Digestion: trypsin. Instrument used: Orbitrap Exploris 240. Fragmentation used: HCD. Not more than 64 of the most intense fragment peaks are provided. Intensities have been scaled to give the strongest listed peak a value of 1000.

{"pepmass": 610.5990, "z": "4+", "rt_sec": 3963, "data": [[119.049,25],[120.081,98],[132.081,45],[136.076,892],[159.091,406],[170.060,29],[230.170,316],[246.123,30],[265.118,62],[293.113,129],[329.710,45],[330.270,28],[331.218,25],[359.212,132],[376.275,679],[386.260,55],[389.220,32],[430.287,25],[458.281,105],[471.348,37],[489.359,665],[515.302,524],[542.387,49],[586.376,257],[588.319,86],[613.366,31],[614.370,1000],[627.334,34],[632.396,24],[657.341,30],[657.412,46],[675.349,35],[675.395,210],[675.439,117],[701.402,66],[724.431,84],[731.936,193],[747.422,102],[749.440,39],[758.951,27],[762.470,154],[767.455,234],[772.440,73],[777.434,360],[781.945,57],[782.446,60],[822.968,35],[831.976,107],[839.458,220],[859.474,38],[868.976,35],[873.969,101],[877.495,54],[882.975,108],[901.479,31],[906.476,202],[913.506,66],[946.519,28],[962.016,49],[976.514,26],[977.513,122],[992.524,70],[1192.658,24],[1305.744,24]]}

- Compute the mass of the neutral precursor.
  Applying (m/z − 1.00728) × 4 yields 2438.367 Da.

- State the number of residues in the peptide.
  15 amino acid residues.

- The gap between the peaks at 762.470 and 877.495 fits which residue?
  The interval measures 115.025 and matches aspartate (D), residue mass 115.027.

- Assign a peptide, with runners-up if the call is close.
  [+229.1629]-EVGVYEALK[+229.1629]DDSWLK[+229.1629] - secure

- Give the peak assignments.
  376.275 y1, 489.359 y2, 675.439 y3, 762.470 y4, 877.495 y5, 992.524 y6, 675.395 y7^2, 731.936 y8^2, 767.455 y9^2, 831.976 y10^2, 913.506 y11^2, 359.212 b1, 458.281 b2, 515.302 b3, 614.370 b4, 777.434 b5, 906.476 b6, 977.513 b7, 724.431 b9^2, 781.945 b10^2, 839.458 b11^2, 882.975 b12^2, 471.348 y2-H2O, 329.710 y3-NH3^2, 822.968 y10-H2O^2, 873.969 b12-H2O^2, 331.218 a1, 430.287 a2, 586.376 a4, 749.440 a5, 265.118 YE-CO internal, 293.113 YE internal, 542.387 ALK[+229.1629] internal, 588.319 K[+229.1629]DD internal, 657.412 ALK[+229.1629]D internal, 675.349 K[+229.1629]DDS internal, 701.402 LK[+229.1629]DD internal, 136.076 Y immonium, 159.091 W immonium, 230.170 tag ion, 782.446 b10^2 13C

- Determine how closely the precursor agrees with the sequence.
  That is an error of +0.1 ppm, since the calculated m/z is 610.5989.

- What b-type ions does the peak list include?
  b1, b2, b3, b4, b5, b6, b7, b9, b10, b11 and b12.